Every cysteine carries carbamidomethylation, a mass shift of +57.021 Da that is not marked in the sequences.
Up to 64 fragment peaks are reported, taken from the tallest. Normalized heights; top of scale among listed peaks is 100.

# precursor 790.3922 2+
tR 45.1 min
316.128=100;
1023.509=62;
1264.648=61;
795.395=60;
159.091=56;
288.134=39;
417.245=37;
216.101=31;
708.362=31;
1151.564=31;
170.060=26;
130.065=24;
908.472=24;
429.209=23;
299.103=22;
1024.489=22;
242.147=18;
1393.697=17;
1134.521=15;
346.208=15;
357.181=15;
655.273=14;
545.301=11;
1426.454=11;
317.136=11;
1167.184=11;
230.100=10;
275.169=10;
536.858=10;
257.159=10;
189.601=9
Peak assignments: 275.169 is y(2)+ +QK, 346.208 is y(3)+ +A, 417.245 is y(4)+ +A, 545.301 is y(5)+ +Q, 708.362 is y(6)+ +Y, 795.395 is y(7)+ +S, 908.472 is y(8)+ +L, 1023.509 is y(9)+ +D, 1151.564 is y(10)+ +Q, 1264.648 is y(11)+ +L, 1393.697 is y(12)+ +E, 316.128 is b(2)+ +WE, 429.209 is b(3)+ +L, 257.159 is y(2)-H2O+, 1134.521 is y(10)-NH3+, 655.273 is b(5)-NH3+, 288.134 is a(2)+, 242.147 is internal-LQ, 159.091 is immonium W
Possible identities: {"WELQDLSYQAAQK": "99%"}
Bond coverage: 11 of 12 | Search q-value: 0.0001 | Precursor neutral mass: 1578.770 Da

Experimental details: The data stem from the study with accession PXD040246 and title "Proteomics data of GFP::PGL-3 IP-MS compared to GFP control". The sample was obtained from Caenorhabditis elegans. Recorded for this sample: material: embryos; treatment: heat stress (26 °C); extract: GFP-Trap immunoprecipitation. The proteins were cleaved with trypsin. Acquisition details: instrument Orbitrap Exploris 480, fragmentation HCD.